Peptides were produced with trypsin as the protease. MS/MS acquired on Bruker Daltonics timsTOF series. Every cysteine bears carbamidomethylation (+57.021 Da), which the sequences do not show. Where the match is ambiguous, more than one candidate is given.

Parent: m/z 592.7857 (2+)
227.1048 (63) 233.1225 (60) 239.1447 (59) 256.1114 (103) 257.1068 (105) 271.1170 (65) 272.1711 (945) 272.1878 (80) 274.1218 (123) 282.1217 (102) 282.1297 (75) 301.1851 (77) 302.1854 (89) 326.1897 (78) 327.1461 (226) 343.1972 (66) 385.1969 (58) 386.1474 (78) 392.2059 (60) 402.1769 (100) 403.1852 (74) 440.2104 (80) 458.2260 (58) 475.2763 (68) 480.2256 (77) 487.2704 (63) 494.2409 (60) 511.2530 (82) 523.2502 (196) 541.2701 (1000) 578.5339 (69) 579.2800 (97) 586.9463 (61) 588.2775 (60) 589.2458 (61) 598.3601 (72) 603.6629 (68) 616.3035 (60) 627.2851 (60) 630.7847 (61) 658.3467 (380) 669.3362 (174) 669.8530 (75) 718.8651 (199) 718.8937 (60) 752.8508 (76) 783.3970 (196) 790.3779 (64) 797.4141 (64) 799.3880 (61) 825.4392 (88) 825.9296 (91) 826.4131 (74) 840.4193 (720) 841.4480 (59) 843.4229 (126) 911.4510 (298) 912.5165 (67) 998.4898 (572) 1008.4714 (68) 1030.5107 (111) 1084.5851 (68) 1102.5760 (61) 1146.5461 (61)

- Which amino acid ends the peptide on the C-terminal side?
  Arginine [R].

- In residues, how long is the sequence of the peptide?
  Residues: 11.

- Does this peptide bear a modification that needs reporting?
  No, none to report.

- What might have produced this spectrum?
  1. WSAGIEPGDPR: 99%

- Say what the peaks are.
  b2-H2O+ = 256.1114 | y2+ = 272.1711 | b2+ = 274.1218 | b3-H2O+ = 327.1461 | y7++ = 392.2059 | b4+ = 402.1769 | y5+ = 541.2701 | y7+ = 783.3970 | y8+ = 840.4193 | y9+ = 911.4510 | y10+ = 998.4898

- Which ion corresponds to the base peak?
  The peak at m/z 541.2701 belongs to y5+, i.e. the last 5 residues (PGDPR), charge 1+.